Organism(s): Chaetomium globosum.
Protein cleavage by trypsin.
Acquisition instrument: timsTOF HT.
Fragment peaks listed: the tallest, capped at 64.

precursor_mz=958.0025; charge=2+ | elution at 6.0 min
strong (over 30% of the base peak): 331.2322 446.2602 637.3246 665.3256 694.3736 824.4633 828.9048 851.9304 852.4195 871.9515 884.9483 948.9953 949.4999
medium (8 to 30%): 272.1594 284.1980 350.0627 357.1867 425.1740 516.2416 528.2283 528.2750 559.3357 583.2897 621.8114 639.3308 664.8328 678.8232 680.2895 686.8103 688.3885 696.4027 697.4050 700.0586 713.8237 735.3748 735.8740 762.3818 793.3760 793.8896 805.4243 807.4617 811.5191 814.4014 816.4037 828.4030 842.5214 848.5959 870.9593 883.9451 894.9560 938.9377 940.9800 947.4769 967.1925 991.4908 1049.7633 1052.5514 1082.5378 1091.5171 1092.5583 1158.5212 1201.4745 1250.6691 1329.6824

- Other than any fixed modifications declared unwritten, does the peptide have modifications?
  No, none.

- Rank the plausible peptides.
  1. LVAEDHPTLDQHIDAIK (confidence 0.99)

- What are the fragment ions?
  b16++: 884.9483
y12++: 694.3736
precursor-NH3++: 949.4999
b6: 665.3256
y3: 331.2322
y7: 824.4633
precursor-H2O++: 948.9953
y4: 446.2602
y15++: 851.9304
b12++: 678.8232
b15++: 828.4030
y11: 1250.6691
y14++: 816.4037
b7: 762.3818
y5: 559.3357
b5: 528.2750
y6: 696.4027
b13++ 13C: 735.8740
b3: 284.1980
b13++: 735.3748
b10: 1091.5171

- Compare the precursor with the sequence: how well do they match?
  The calculated value is m/z 957.9996, and the resulting error is +3.0 ppm.

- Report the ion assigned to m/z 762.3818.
  The signal at m/z 762.3818 is annotated b7: the first 7 residues (LVAEDHP), charge 1+.

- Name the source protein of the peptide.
  Beta-xylanase (CHGG_03680, Q2H7X4), residues 192 to 208.